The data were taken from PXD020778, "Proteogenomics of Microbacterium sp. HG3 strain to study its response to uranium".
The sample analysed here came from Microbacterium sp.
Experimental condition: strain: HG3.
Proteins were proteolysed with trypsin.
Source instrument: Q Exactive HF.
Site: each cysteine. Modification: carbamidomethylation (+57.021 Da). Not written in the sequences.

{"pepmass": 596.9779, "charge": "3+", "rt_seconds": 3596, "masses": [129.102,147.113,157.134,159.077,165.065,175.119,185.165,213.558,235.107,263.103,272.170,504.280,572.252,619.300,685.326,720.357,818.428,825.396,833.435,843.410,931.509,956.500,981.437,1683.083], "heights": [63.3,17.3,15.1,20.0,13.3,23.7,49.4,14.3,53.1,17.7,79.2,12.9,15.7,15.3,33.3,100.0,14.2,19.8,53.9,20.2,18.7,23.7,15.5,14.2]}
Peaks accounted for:
y1+	175.12
y4+	504.28
y5+	619.30
y6+	720.36
y7+	833.44
b4+	572.25
b7+	843.41
b8+	956.50
b7-H2O+	825.40
Top candidate: YRHDIASIITDTVER (0.99)
Modified residues: none
Molecular formula: C77H125N23O26
Calculated monoisotopic mass: 1787.9166 Da
Precursor error: -2.6 ppm
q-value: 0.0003
Measured neutral mass: 1787.912 Da